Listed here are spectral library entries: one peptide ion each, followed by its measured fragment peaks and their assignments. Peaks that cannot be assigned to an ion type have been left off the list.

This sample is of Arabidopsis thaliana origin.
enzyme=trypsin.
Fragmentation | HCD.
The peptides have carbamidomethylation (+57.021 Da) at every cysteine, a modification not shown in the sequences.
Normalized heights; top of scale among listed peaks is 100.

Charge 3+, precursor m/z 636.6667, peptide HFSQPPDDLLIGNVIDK
mz:262.140 | height:39 | assignment:y2; mz:271.139 | height:32 | assignment:GNV internal; mz:285.130 | height:23 | assignment:b2; mz:328.114 | height:16 | assignment:PDD internal; mz:372.172 | height:20 | assignment:b3
mz:375.223 | height:29 | assignment:y3; mz:384.224 | height:29 | assignment:IGNV internal; mz:425.166 | height:65 | assignment:PPDD internal; mz:482.218 | height:26 | assignment:b4-18; mz:500.227 | height:84 | assignment:b4
mz:645.358 | height:100 | assignment:y6; mz:758.443 | height:81 | assignment:y7; mz:924.386 | height:84 | assignment:b8; mz:1037.461 | height:51 | assignment:b9
Assignment confidence: 99%

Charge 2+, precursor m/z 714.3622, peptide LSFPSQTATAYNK
mz:129.102 | height:44 | assignment:y1-18; mz:130.086 | height:10 | assignment:y1-17; mz:136.075 | height:20 | assignment:immonium Y; mz:147.112 | height:21 | assignment:y1; mz:157.097 | height:16 | assignment:PS-28 internal
mz:173.129 | height:17 | assignment:a2; mz:183.112 | height:15 | assignment:b2-18; mz:185.092 | height:17 | assignment:PS internal; mz:201.123 | height:31 | assignment:b2; mz:216.097 | height:8 | assignment:SQ internal
mz:217.133 | height:8 | assignment:FP-28 internal; mz:244.128 | height:19 | assignment:y2-17; mz:245.128 | height:15 | assignment:FP internal; mz:261.157 | height:47 | assignment:y2; mz:278.112 | height:9 | assignment:YN internal
mz:295.140 | height:20 | assignment:PSQ-18 internal; mz:313.151 | height:27 | assignment:PSQ internal; mz:330.182 | height:20 | assignment:b3-18; mz:407.193 | height:7 | assignment:y3-17; mz:414.200 | height:18 | assignment:PSQT internal
mz:424.219 | height:24 | assignment:y3; mz:485.234 | height:17 | assignment:PSQTA internal; mz:495.256 | height:26 | assignment:y4; mz:531.767 | height:11 | assignment:y10-18(2+); mz:532.257 | height:8 | assignment:y10-17(2+)
mz:540.771 | height:40 | assignment:y10(2+); mz:596.304 | height:31 | assignment:y5; mz:614.304 | height:13 | assignment:y11(2+); mz:667.340 | height:32 | assignment:y6; mz:768.389 | height:54 | assignment:y7
mz:879.417 | height:18 | assignment:y8-17; mz:896.444 | height:15 | assignment:y8; mz:966.448 | height:19 | assignment:y9-17; mz:983.477 | height:72 | assignment:y9; mz:1062.519 | height:8 | assignment:y10-18
mz:1080.531 | height:100 | assignment:y10; mz:1227.597 | height:9 | assignment:y11
Assignment confidence: 99%